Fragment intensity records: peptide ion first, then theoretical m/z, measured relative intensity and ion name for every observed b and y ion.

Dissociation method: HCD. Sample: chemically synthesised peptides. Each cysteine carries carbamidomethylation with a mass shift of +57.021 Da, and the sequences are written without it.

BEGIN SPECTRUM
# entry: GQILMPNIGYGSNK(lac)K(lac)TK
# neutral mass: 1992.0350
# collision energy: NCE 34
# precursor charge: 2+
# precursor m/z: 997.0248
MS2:
147.113 / 6% <y1>,
186.087 / 88% <b2>,
248.160 / 6% <y2>,
299.171 / 100% <b3>,
412.255 / 23% <b4>,
448.277 / 11% <y3>,
543.296 / 5% <b5>,
648.393 / 11% <y4>,
725.880 / 9% <y12^2>,
762.436 / 7% <y5>,
791.401 / 2% <y13^2>,
849.468 / 10% <y6>,
906.489 / 28% <y7>,
1069.552 / 13% <y8>,
1126.574 / 50% <y9>,
1239.658 / 15% <y10>,
1353.701 / 7% <y11>,
1450.754 / 100% <y12>,
1581.794 / 11% <y13>,
1694.878 / 3% <y14>
END SPECTRUM

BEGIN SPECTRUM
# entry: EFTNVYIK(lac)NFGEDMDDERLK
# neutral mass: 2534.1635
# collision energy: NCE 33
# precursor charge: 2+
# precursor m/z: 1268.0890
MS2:
147.113 / 5% <y1>,
260.197 / 4% <y2>,
277.118 / 24% <b2>,
378.166 / 16% <b3>,
416.298 / 24% <y3>,
492.209 / 23% <b4>,
545.341 / 100% <y4>,
591.277 / 43% <b5>,
660.367 / 48% <y5>,
754.341 / 19% <b6>,
775.394 / 11% <y6>,
834.880 / 3% <y13^2>,
867.425 / 6% <b7>,
891.422 / 4% <y14^2>,
906.435 / 61% <y7>,
972.954 / 4% <y15^2>,
1021.462 / 28% <y8>,
1067.541 / 4% <b8>,
1150.505 / 9% <y9>,
1207.526 / 56% <y10>,
1354.594 / 40% <y11>,
1468.637 / 71% <y12>,
1668.753 / 70% <y13>,
1781.837 / 26% <y14>,
1944.901 / 29% <y15>
END SPECTRUM

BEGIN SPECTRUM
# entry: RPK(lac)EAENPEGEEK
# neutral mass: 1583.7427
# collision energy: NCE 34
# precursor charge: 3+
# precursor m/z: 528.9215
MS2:
147.113 / 9% <y1>,
227.642 / 17% <b3^2>,
254.161 / 10% <b2>,
276.155 / 17% <y2>,
292.164 / 12% <b4^2>,
327.682 / 8% <b5^2>,
344.661 / 59% <y6^2>,
392.203 / 3% <b6^2>,
401.682 / 2% <y7^2>,
454.277 / 20% <b3>,
462.219 / 34% <y4>,
583.320 / 65% <b4>,
591.262 / 27% <y5>,
654.357 / 58% <b5>,
688.315 / 100% <y6>,
783.400 / 73% <b6>,
802.358 / 20% <y7>,
897.442 / 43% <b7>,
931.400 / 4% <y8>
END SPECTRUM

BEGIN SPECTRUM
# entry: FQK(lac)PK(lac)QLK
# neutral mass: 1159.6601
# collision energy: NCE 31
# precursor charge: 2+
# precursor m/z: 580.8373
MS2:
147.113 / 31% <y1>,
260.197 / 10% <y2>,
276.134 / 35% <b2>,
343.216 / 10% <y5^2>,
387.213 / 8% <b5^2>,
388.255 / 10% <y3>,
443.274 / 12% <y6^2>,
476.250 / 28% <b3>,
507.303 / 5% <y7^2>,
588.372 / 9% <y4>,
685.424 / 100% <y5>,
773.419 / 2% <b5>,
885.540 / 59% <y6>,
1013.599 / 3% <y7>
END SPECTRUM

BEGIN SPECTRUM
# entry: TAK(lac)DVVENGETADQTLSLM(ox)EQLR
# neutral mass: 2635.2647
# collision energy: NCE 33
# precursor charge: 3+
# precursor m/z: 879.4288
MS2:
175.119 / 55% <y1>,
288.203 / 11% <y2>,
373.208 / 21% <b3>,
416.262 / 12% <y3>,
488.235 / 37% <b4>,
545.304 / 38% <y4>,
587.304 / 38% <b5>,
686.372 / 24% <b6>,
692.340 / 26% <y5>,
805.424 / 45% <y6>,
892.456 / 100% <y7>,
1005.540 / 57% <y8>,
1106.587 / 35% <y9>
END SPECTRUM

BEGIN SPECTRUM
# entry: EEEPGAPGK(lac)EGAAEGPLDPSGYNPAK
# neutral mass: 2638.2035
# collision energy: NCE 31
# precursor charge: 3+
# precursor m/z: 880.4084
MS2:
147.113 / 12% <y1>,
218.150 / 1% <y2>,
259.092 / 16% <b2>,
315.203 / 38% <y3>,
388.135 / 19% <b3>,
417.211 / 100% <y8^2>,
429.246 / 13% <y4>,
474.725 / 1% <y9^2>,
485.188 / 1% <b4>,
579.793 / 11% <y11^2>,
592.309 / 1% <y5>,
608.304 / 1% <y12^2>,
613.246 / 36% <b6>,
648.291 / 6% <b13^2>,
649.330 / 10% <y6>,
736.362 / 1% <y7>,
833.415 / 84% <y8>,
948.442 / 24% <y9>,
965.463 / 2% <y19^2>,
967.437 / 6% <b9>,
1013.989 / 5% <y20^2>,
1061.526 / 4% <y10>,
1096.479 / 1% <b10>,
1126.545 / 3% <y23^2>,
1153.501 / 1% <b11>,
1158.579 / 6% <y11>,
1215.600 / 19% <y12>,
1224.538 / 3% <b12>,
1344.643 / 3% <y13>,
1415.680 / 3% <y14>,
1424.618 / 2% <b14>,
1481.639 / 2% <b15>,
1543.739 / 2% <y16>
END SPECTRUM

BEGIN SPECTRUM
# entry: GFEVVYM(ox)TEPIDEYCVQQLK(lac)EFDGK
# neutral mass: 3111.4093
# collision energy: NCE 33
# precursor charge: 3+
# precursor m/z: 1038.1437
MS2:
147.113 / 13% <y1>,
204.134 / 73% <y2>,
205.097 / 64% <b2>,
319.161 / 56% <y3>,
334.140 / 89% <b3>,
433.208 / 68% <b4>,
466.230 / 69% <y4>,
532.277 / 29% <b5>,
595.272 / 80% <y5>,
695.340 / 11% <b6>,
795.388 / 100% <y6>,
842.375 / 13% <b7>,
908.472 / 65% <y7>,
943.423 / 10% <b8>,
1020.983 / 2% <y16^2>,
1036.531 / 40% <y8>,
1072.466 / 20% <b9>,
1164.589 / 56% <y9>,
1263.658 / 38% <y10>,
1282.602 / 4% <b11>,
1291.077 / 2% <y20^2>,
1397.629 / 4% <b12>,
1526.672 / 7% <b13>
END SPECTRUM

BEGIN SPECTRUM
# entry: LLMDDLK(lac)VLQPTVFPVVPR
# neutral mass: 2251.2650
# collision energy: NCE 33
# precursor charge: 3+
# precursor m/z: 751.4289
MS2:
175.119 / 12% <y1>,
227.175 / 15% <b2>,
272.172 / 9% <y2>,
284.184 / 9% <y5^2>,
357.719 / 4% <y6^2>,
358.216 / 3% <b3>,
371.240 / 3% <y3>,
451.239 / 6% <b7^2>,
470.309 / 6% <y4>,
506.303 / 6% <y9^2>,
567.361 / 61% <y5>,
588.270 / 7% <b5>,
701.354 / 7% <b6>,
714.430 / 43% <y6>,
813.498 / 16% <y7>,
901.470 / 15% <b7>,
914.546 / 11% <y8>,
1000.538 / 12% <b8>,
1011.599 / 100% <y9>,
1113.622 / 5% <b9>,
1139.657 / 7% <y10>,
1252.741 / 7% <y11>
END SPECTRUM

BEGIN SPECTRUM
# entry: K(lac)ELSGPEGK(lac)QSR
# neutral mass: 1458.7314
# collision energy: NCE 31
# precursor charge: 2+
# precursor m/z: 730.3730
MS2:
175.119 / 61% <y1>,
262.151 / 14% <y2>,
330.166 / 100% <b2>,
390.210 / 11% <y3>,
437.225 / 8% <y7^2>,
443.250 / 49% <b3>,
465.736 / 5% <y8^2>,
509.252 / 6% <y9^2>,
530.282 / 7% <b4>,
565.794 / 6% <y10^2>,
587.304 / 6% <b5>,
590.326 / 6% <y4>,
647.347 / 22% <y5>,
776.390 / 2% <y6>,
813.399 / 3% <b7>,
870.420 / 1% <b8>,
873.442 / 37% <y7>,
930.464 / 46% <y8>,
1017.496 / 84% <y9>,
1130.580 / 63% <y10>,
1259.623 / 12% <y11>
END SPECTRUM

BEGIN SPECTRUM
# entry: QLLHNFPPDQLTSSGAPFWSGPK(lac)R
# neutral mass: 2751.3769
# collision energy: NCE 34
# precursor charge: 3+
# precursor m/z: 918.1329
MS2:
175.119 / 19% <y1>,
242.150 / 5% <b2>,
355.234 / 3% <b3>,
425.732 / 2% <b7^2>,
472.288 / 6% <y3>,
474.259 / 7% <b8^2>,
492.293 / 3% <b4>,
523.775 / 11% <y8^2>,
529.309 / 16% <y4>,
531.772 / 4% <b9^2>,
559.293 / 2% <y9^2>,
587.804 / 1% <y10^2>,
595.801 / 8% <b10^2>,
606.336 / 4% <b5>,
616.341 / 25% <y5>,
652.343 / 5% <b11^2>,
702.867 / 1% <b12^2>,
753.404 / 20% <b6>,
802.421 / 26% <y6>,
850.457 / 4% <b7>,
949.489 / 10% <y7>,
1000.497 / 4% <y18^2>,
1046.542 / 100% <y8>,
1062.537 / 6% <b9>,
1117.579 / 8% <y9>,
1174.600 / 26% <y10>,
1190.595 / 7% <b10>,
1261.632 / 14% <y11>,
1303.679 / 2% <b11>,
1312.666 / 2% <y23^2>,
1348.664 / 14% <y12>,
1449.712 / 11% <y13>,
1562.796 / 2% <y14>
END SPECTRUM